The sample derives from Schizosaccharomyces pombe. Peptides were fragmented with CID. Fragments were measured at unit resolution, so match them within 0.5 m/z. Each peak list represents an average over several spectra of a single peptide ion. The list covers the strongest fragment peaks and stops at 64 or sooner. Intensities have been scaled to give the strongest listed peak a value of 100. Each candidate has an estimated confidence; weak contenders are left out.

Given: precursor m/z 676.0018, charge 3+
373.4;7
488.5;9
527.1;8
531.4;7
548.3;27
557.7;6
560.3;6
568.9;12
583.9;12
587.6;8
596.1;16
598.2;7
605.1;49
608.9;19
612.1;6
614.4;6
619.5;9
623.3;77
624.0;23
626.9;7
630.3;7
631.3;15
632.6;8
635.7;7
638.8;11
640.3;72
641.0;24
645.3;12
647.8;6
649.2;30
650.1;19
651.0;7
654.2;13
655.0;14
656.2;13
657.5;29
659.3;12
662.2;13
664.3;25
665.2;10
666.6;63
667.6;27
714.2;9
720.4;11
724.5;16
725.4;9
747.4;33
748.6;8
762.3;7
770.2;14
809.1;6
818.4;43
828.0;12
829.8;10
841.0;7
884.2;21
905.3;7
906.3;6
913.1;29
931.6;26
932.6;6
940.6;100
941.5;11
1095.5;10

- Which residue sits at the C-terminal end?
  K (lysine).

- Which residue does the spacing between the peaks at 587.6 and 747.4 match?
  Gap: 159.8 | Match: cysteine (C) with carbamidomethylation | Residue mass: 160.0

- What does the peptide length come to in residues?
  It has 20 residues.

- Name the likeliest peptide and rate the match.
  {"AGALGHDSAEDALAC(cam)VDLLK": 0.99}

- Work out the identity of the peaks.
  373.4 y3; 488.5 y4; 587.6 y5; 747.4 y6; 818.4 y7; 931.6 y8; 624.0 y11++; 659.3 y12++; 1095.5 b12; 548.3 b12++; 605.1 b13++; 640.3 b14++; 720.4 b15++; 770.2 b16++; 884.2 b18++; 940.6 b19++; 762.3 b9-H2O; 631.3 b14-H2O++; 748.6 y6 isotope; 932.6 y8 isotope

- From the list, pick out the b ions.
  b12, b13, b14, b15, b16, b18 and b19.

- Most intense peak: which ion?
  That's b19++ at m/z 940.6, in other words the first 19 residues (AGALGHDSAEDALACVDLL), charge 2+.